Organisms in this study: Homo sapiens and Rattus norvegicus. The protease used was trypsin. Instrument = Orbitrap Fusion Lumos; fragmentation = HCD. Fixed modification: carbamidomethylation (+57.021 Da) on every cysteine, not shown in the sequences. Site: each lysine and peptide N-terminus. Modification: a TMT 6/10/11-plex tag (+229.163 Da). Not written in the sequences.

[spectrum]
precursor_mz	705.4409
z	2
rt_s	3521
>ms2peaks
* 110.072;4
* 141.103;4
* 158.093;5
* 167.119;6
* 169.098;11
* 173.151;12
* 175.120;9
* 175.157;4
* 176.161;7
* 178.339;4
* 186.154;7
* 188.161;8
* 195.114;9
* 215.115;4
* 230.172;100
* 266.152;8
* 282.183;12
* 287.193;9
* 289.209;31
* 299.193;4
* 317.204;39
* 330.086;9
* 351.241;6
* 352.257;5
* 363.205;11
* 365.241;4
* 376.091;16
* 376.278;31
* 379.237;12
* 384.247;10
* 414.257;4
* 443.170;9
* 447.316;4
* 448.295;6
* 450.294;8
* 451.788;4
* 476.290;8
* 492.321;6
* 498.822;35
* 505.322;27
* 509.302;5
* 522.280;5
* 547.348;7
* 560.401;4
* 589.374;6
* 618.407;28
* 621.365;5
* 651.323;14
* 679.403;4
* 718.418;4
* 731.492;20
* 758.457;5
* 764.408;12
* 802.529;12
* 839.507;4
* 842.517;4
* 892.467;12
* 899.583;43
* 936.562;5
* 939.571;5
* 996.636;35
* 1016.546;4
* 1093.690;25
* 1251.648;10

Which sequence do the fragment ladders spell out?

The precursor m/z of 705.4409 at charge 2+ translates to a neutral mass of 1408.867 Da.

y series, read from the C-terminus, beginning at water plus a proton (19.018):
y1 376.278: +357.260 = K(+229.16)
y2 505.322: +129.044 = E
y3 618.407: +113.085 = L/I
y4 731.492: +113.085 = L/I
y5 802.529: +71.037 = A
y6 899.583: +97.054 = P
y7 996.636: +97.053 = P
y8 1093.690: +97.054 = P
How far from the last y ion to MH+? 316.18 = S with the terminal +229.16

Reading the b ions from the N-terminus, with a proton (1.007) as the start:
b1 317.204: +316.197 = S with the terminal +229.16
b2 414.257: +97.053 = P
b? 679.403: +265.146 = an unassigned stretch

The matching peptide is SPPPALLEK; 1408.870 Da is its calculated mass. The ladders do not distinguish L from I.

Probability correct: 99%
Fragment matches: {"tag ion": 230.17, "y6": 899.58, "b1": 317.20, "y7++": 498.82, "y7": 996.64, "a1": 289.21, "y1": 376.28, "y3": 618.41, "y2": 505.32, "y8": 1093.69, "y4": 731.49, "y5": 802.53, "int. PAL": 282.18, "int. PPAL": 379.24, "int. PA": 169.10, "int. PPPA": 363.21, "int. PP": 195.11, "int. PPPAL": 476.29, "int. PPA": 266.15, "y6++": 450.29, "y8++": 547.35, "int. PPPALL": 589.37, "int. PP-CO": 167.12, "int. PPALL": 492.32, "int. PPALLE": 621.37, "int. PA-CO": 141.10, "b5": 679.40, "b2": 414.26}